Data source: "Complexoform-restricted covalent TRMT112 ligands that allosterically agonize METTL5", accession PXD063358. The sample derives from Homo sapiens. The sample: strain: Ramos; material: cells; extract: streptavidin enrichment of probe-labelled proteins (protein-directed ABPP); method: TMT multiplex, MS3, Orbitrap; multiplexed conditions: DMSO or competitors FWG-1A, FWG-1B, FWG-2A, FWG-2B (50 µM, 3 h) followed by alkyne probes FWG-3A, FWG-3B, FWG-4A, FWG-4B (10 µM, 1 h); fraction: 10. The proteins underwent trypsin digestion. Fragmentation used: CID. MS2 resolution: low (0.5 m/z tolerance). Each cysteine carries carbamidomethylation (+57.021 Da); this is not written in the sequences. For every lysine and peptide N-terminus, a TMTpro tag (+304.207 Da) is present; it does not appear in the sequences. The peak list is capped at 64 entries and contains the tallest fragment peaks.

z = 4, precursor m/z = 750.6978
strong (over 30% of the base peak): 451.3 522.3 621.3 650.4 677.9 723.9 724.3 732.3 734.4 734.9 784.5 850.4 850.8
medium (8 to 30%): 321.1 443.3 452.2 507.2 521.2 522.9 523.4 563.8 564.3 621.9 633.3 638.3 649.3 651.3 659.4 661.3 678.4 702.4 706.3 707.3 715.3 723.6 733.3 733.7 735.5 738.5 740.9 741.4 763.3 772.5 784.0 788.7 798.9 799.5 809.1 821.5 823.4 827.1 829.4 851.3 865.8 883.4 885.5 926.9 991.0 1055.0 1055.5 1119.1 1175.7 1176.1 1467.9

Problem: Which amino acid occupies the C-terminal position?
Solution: K, that is, lysine.

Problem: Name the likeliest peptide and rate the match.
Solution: QILLLQLDLIEQQQQQLQAK [0.99]

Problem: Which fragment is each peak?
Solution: 451.3: y1 | 522.3: y2 | 650.4: y3 | 638.3: y8++ | 702.4: y9++ | 823.4: y11++ | 659.4: b3 | 772.5: b4 | 885.5: b5 | 621.3: b8++ | 677.9: b9++ | 1467.9: b10 | 734.4: b10++ | 798.9: b11++ | 926.9: b13++ | 991.0: b14++ | 1055.0: b15++ | 1119.1: b16++ | 1176.1: b17++ | 633.3: y3-NH3 | 452.2: y1 iso1 | 651.3: y3 iso1

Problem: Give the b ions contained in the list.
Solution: b3, b4, b5, b8, b9, b10, b11, b13, b14, b15, b16 and b17.

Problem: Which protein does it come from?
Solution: Male-specific lethal 1 homolog (MSL1, Q68DK7), residues 224 to 243.

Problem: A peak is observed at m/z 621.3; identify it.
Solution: The peak at m/z 621.3 is assigned to b8++, which represents the first 8 residues (QILLLQLD), charge 2+.